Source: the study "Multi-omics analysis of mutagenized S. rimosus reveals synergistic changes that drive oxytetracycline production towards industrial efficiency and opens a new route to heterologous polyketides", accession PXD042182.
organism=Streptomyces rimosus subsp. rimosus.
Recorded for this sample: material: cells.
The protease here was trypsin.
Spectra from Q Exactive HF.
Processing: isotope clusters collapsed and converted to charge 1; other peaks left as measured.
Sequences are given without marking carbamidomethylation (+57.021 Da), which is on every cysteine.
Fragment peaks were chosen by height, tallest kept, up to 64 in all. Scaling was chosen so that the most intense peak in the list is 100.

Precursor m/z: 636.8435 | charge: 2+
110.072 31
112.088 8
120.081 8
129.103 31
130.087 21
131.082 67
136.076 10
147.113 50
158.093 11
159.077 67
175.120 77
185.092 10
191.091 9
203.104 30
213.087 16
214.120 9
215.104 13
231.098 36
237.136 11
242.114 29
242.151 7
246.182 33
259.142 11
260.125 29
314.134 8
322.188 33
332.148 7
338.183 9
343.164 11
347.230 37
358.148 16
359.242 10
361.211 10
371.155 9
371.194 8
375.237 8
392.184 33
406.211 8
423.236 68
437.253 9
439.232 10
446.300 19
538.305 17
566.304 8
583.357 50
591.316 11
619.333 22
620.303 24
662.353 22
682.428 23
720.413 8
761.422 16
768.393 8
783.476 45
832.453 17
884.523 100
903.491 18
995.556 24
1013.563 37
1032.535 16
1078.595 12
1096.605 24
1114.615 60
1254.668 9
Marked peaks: 147.113 y1 +K, 246.182 y2 +V, 347.230 y3 +T, 446.300 y4 +V, 583.357 y5 +H, 682.428 y6 +V, 783.476 y7 +T, 884.523 y8 +T, 1013.563 y9 +E, 1114.615 y10 +T, 159.077 b2 +SA, 260.125 b3 +T, 129.103 y1-H2O, 130.087 y1-NH3, 995.556 y9-H2O, 1096.605 y10-H2O, 242.114 b3-H2O, 371.155 b4-H2O, 131.082 a2, 185.092 internal TT-H2O, 203.104 internal TT, 213.087 internal TE-H2O, 231.098 internal TE, 237.136 internal VH, 314.134 internal TET-H2O, 332.148 internal TET, 338.183 internal TVH, 437.253 internal TVHV, 439.232 internal TTVH, 110.072 H immonium
Likeliest peptide: SATETTVHVTVK
Estimated probability: 0.99
Modifications: none; Molecular formula: C54H93N15O20; Theoretical neutral mass: 1271.6721 Da; Error: +0.2 ppm; From protein: tRNA threonylcarbamoyladenosine biosynthesis protein TsaE (tsaE, A0ABY3Z487); Protein positions: 2-13; Residues whose order the peaks leave open: S1-A2